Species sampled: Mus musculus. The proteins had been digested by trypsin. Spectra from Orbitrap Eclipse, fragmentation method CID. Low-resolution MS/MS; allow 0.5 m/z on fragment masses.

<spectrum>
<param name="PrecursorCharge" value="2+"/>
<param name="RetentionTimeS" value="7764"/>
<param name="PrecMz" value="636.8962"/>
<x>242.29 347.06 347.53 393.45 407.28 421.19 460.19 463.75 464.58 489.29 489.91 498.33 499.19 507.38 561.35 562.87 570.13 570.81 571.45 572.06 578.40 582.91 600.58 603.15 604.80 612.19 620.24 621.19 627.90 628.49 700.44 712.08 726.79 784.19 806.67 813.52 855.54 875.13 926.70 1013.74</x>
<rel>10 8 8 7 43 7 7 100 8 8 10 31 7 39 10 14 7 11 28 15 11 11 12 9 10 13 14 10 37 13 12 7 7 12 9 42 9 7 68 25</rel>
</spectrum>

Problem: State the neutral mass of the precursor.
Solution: A neutral mass of 1271.778 Da follows from (m/z − 1.00728) × 2.

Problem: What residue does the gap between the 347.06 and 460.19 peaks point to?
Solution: gap=113.13; residue=leucine or isoleucine (L/I); residue mass=113.08

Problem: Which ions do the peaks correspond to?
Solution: 347.06: y3 +SQL, 460.19: y4 +L, 855.54: y8, 489.29: b2 +[TMTpro]-LA, 700.44: b4 +PN, 813.52: b5 +I, 926.70: b6 +L, 1013.74: b7 +S, 242.29: y2-H2O, 627.90: precursor-H2O++

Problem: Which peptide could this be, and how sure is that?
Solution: [TMTpro]-LAPNILSQL
Match probability: 0.99
Other contenders: none in contention

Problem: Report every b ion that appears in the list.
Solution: b2, b4, b5, b6 and b7.

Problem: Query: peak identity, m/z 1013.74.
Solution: What appears at m/z 1013.74 is b7, namely the first 7 residues (LAPNILS), charge 1+.

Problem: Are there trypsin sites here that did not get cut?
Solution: No.